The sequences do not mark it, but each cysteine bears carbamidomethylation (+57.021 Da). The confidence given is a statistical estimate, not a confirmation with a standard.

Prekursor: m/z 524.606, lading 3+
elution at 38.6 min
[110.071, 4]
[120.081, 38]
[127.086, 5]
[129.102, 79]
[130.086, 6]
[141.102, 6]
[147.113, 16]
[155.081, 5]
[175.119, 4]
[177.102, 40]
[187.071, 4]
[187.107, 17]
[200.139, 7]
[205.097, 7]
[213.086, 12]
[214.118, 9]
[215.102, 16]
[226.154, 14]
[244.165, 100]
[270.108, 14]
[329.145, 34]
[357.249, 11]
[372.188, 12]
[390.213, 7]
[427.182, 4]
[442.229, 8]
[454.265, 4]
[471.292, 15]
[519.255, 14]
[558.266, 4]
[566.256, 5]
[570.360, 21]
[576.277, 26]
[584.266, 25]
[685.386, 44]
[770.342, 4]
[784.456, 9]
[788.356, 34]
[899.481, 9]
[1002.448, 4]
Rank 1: GFKGEGPDVDVNLPK - very high, 99%
Modifications: none | Molecular formula: C70H110N18O23 | Protein: Neuroblast differentiation-associated protein AHNAK (AHNAK, Q09666) | Protein's organism: Homo sapiens
Interpreted peaks: 120.081 (Imm-F), 127.086 (int GP-CO), 129.102 (y1-H2O), 130.086 (y1-NH3), 147.113 (y1), 155.081 (int GP), 177.102 (a2), 187.071 (int GE), 187.107 (int DV-CO), 205.097 (b2), 213.086 (int PD), 214.118 (int VN), 215.102 (int DV), 226.154 (y2-H2O), 244.165 (y2), 270.108 (int GPD), 329.145 (int DVN), 357.249 (y3), 372.188 (int KGEG), 390.213 (b4), 427.182 (int PDVD), 442.229 (int DVNL), 454.265 (y4-NH3), 471.292 (y4), 519.255 (b5), 558.266 (b6-H2O), 570.360 (y5), 576.277 (b6), 685.386 (y6), 770.342 (b8-H2O), 784.456 (y7), 788.356 (b8), 899.481 (y8), 1002.448 (b10)

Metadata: The sample was taken from Homo sapiens. Leukocyte subsets isolated from blood by positive magnetic enrichment of CD14, CD4, CD8, CD19 and CD56; quantitative proteome analysis by LC-MS/MS on a Q Exactive. Experimental condition: clinical group: rheumatoid arthritis; material: CD4+ T cells; treatment: tocilizumab; time: 4 months; method: LC-MS/MS Q Exactive. Tandem mass spectra were obtained by HCD.